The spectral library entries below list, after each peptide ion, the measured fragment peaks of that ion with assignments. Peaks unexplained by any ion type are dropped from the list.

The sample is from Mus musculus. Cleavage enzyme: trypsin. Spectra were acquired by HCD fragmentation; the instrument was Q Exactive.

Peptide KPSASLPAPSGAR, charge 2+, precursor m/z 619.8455
157.10/14(internal PS-CO) 175.12/26(y1) 185.09/17(internal PS)
209.13/70(b2-NH3) 226.15/170(b2) 238.12/25(internal PSA-H2O)
256.13/71(internal PSA) 343.16/29(internal PSAS) 384.22/20(b4)
456.25/55(internal PSASL) 487.26/65(y5) 555.80/98(y12(2+))
566.32/33(b6-H2O) 584.34/179(b6) 610.84/341(precursor-H2O(2+))
638.32/25(y7-NH3) 655.35/999(y7) 752.43/35(b8)
768.43/122(y8) 855.46/225(y9) 926.51/127(y10)
995.53/90(y11-H2O) 1013.53/408(y11) 1110.59/485(y12)
P(correct): 99%